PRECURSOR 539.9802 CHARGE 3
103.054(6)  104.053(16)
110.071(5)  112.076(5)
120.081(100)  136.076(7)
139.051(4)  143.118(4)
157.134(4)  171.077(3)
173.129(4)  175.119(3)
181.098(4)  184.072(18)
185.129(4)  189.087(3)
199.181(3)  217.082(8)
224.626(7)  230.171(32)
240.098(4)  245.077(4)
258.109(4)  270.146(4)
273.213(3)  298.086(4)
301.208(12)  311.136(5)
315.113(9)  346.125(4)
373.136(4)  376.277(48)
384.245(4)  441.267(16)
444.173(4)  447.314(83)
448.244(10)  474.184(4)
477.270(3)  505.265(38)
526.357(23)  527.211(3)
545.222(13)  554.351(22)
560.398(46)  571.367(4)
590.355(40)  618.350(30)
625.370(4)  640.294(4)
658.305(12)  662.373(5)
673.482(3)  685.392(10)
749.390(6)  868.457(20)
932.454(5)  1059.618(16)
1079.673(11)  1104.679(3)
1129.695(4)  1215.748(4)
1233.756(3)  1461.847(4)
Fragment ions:
376.277	y1 +K[TMT6plex]
447.314	y2 +A
560.398	y3 +L
673.482	y4 +I
217.082	b2 +TD
346.125	b3 +E
474.184	b4 +Q
545.222	b5 +A
658.305	b6 +L
527.211	b5-18
640.294	b6-18
189.087	a2
373.136	internal DEQ
444.173	internal DEQA
230.171	intact tag
Possible peptides:
1. TDEQALLSSILAK[TMT6plex], near certain
Monoisotopic mass: 1616.9188 Da
Mass error: -0.0 ppm
From protein: Ragulator complex protein LAMTOR1 (LAMTOR1, Q6IAA8)
Residues: 48-60
Taxon: Homo sapiens
Order taken from the database: T1-D2, L7-S9

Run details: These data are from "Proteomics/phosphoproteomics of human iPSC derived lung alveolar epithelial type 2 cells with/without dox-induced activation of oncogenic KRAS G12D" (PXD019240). The sample was sourced from Homo sapiens. Digestion enzyme: trypsin. Measurements were performed with Q Exactive HF-X as the instrument. Fragment m/z values are singly charged equivalents where a charge could be assigned, and as recorded otherwise.